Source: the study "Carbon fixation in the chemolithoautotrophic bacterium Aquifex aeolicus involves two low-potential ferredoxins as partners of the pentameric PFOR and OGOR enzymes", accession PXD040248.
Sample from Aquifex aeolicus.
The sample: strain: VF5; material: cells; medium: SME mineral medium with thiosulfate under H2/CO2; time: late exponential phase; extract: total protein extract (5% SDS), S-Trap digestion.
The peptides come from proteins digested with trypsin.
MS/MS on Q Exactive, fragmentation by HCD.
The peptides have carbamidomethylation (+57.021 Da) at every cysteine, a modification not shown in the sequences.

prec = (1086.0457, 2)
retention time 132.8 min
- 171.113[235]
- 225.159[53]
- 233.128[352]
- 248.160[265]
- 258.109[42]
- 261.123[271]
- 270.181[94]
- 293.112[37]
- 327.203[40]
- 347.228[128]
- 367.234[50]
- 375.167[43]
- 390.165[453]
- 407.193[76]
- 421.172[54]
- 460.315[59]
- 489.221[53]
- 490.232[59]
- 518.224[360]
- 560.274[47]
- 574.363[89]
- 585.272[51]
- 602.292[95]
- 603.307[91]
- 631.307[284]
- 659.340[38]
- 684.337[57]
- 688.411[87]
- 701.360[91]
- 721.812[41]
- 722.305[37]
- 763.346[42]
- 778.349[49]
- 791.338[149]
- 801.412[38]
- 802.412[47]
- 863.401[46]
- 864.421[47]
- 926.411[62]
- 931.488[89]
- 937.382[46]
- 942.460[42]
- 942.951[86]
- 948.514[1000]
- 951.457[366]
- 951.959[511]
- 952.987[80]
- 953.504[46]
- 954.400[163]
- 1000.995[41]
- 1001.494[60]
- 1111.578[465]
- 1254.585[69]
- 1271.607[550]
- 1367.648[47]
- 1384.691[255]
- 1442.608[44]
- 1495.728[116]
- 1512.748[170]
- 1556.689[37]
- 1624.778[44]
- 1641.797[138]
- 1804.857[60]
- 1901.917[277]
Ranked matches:
* GLVPYEQLCYPYNNLVTK 99%
PTMs: only the fixed ones
Matched intensity: 84%
Backbone bonds with an ion: 12 of 17
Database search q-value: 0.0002
Protein match: Sulfide dehydrogenase, flavoprotein subunit (fccB', O66600)
Protein's organism: Aquifex aeolicus
Order taken from the database: G1-L2, P11-N14, T17-K18
Peak identities: 171.113 = b2; 233.128 = int. PY-CO; 248.160 = y2; 258.109 = int. EQ; 261.123 = int. PY; 270.181 = b3; 293.112 = int. YE; 327.203 = int. NLV; 347.228 = y3; 367.234 = b4; 375.167 = int. PYN; 390.165 = int. PYE; 421.172 = int. YEQ; 460.315 = y4; 518.224 = int. PYEQ; 602.292 = int. PYNNL; 631.307 = int. PYEQL; 659.340 = b6; 684.337 = y11-NH3++; 701.360 = int. PYNNLV; 791.338 = int. PYEQLC; 931.488 = y8-NH3; 942.460 = y15-H2O++; 942.951 = y15-NH3++; 948.514 = y8; 951.457 = y15++; 951.959 = y15++ isotope; 1000.995 = y16++; 1001.494 = y16++ isotope; 1111.578 = y9; 1254.585 = y10-NH3; 1271.607 = y10; 1384.691 = y11; 1495.728 = y12-NH3; 1512.748 = y12; 1624.778 = y13-NH3; 1641.797 = y13; 1804.857 = y14; 1901.917 = y15